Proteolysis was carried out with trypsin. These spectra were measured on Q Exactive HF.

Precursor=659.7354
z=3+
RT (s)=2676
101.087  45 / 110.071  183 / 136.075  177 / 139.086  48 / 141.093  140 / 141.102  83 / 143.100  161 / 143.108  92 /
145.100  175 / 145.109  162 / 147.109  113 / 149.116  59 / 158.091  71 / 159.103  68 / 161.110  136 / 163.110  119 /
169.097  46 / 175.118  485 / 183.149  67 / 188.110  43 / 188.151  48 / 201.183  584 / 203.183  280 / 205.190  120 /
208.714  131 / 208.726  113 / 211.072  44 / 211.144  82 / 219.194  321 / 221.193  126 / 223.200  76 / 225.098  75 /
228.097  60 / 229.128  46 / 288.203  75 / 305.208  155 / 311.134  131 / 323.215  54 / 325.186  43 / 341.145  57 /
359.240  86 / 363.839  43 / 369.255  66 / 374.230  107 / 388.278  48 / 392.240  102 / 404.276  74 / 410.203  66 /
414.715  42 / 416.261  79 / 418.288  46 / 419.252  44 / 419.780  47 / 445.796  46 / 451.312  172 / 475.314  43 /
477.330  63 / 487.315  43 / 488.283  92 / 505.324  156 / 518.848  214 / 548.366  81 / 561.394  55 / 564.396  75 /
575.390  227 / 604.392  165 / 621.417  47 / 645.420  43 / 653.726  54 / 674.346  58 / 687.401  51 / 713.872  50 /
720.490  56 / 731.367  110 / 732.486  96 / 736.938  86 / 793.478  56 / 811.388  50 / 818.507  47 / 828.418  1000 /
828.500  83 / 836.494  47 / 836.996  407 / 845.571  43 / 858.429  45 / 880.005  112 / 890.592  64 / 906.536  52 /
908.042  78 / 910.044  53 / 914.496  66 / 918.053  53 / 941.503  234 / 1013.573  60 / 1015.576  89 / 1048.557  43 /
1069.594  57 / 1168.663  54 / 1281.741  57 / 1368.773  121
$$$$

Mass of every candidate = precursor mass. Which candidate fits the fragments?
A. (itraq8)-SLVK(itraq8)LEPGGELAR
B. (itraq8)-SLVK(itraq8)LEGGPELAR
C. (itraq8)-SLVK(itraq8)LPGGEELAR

Option C: (itraq8)-SLVK(itraq8)LPGGEELAR.

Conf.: confident
Peak annotations: y8 = 828.418, y1 = 175.118, y9 = 941.503, b5^2 = 575.390, b4^2 = 518.848, b3 = 604.392, b2 = 505.324, y7 = 731.367, b1 = 392.240, y4 = 488.283, y3 = 359.240, y11^2 = 736.938, y1-17 = 158.091, a2 = 477.330, y6 = 674.346, internal PGGE = 341.145, y12^2 = 793.478, parent-18^3 = 653.726, y10^2 = 687.401, y8-17 = 811.388, y2-17 = 229.128, b2-18 = 487.315, internal LPGG = 325.186, y8^2 = 414.715